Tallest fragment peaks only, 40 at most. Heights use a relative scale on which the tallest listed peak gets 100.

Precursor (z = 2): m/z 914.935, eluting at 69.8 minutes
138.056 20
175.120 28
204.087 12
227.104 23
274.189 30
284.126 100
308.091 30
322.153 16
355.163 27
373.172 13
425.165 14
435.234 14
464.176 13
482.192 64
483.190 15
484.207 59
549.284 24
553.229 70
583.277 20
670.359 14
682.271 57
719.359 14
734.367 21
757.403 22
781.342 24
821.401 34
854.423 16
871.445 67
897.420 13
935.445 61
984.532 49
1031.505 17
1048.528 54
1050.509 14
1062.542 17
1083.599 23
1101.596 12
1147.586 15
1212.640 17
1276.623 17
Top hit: [Gln->pyro-Glu]-QSPEGAEVLNSNANLM[Oxidation]R
Conf.: 99%
Mods: cyclisation to pyroglutamate on the N-terminus and oxidation on M16 | Calculated mass: 1827.8421 Da | Explained intensity: 81% | Bond coverage: 12 of 16 | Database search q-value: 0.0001 | Precursor neutral mass: 1827.855 Da | Order not fixed by the main ion series: Q1-E4, N12-A13
Peak labels: {"y1": 175.120, "int PE": 227.104, "int PEG": 284.126, "y2": 322.153, "int PEGA": 355.163, "b4": 425.165, "y3": 435.234, "b5-H2O": 464.176, "b5": 482.192, "int PEGAE": 484.207, "y4": 549.284, "b6": 553.229, "int PEGAEV": 583.277, "b7": 682.271, "y6": 734.367, "y7-CH4SO": 757.403, "b8": 781.342, "y7": 821.401, "y8-CH4SO": 871.445, "y8": 935.445, "y9-CH4SO": 984.532, "y9-NH3": 1031.505, "y9": 1048.528, "y10-CH4SO": 1083.599, "y10": 1147.586, "y11-CH4SO": 1212.640, "y11": 1276.623}

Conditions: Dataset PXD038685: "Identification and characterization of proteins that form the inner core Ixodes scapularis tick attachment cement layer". Species listed for the study: Ixodes scapularis and Oryctolagus cuniculus. The peptides come from proteins digested with trypsin. Mass spectrometer used: Q Exactive HF.